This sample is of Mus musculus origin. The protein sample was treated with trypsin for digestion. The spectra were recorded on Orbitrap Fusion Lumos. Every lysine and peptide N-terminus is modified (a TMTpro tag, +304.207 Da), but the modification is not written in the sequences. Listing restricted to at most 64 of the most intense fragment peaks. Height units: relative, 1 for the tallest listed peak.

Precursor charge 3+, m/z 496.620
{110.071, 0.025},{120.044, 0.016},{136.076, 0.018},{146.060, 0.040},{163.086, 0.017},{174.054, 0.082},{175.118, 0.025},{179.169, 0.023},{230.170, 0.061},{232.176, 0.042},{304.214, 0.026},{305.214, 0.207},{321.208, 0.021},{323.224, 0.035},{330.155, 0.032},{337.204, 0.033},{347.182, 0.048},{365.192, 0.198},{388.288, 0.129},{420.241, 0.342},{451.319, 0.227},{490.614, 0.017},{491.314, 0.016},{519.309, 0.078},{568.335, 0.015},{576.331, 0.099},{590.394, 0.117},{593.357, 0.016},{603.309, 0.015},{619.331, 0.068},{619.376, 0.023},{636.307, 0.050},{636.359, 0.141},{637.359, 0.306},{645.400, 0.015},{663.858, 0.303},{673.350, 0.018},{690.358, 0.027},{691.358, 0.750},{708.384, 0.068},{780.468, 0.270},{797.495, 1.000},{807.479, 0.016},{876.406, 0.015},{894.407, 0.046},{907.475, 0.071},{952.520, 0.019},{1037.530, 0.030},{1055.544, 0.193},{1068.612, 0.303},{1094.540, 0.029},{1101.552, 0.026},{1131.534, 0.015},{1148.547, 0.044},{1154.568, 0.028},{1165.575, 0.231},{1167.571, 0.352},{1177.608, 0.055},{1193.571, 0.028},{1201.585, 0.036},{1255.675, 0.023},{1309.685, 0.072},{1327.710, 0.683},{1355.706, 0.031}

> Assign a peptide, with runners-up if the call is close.
DVGDW[Trp->Kynurenin]RK
Posterior probability: 90%

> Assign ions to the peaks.
304.214 y2++, 305.214 tag ion, 347.182 int(W[Trp->Kynurenin]R), 420.241 b1+, 451.319 y1+, 490.614 precursor-H2O+++, 491.314 a2+, 519.309 b2+, 576.331 b3+, 590.394 y2-NH3+, 673.350 b4-H2O+, 691.358 b4+, 780.468 y3-NH3+, 797.495 y3+, 952.520 y5-NH3+, 1037.530 b6+, 1068.612 y6+

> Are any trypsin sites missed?
Total missed: 1 (after R6).

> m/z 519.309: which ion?
Ion: b2+. m/z: 519.309. Corresponds to the first 2 residues (DV), charge 1+.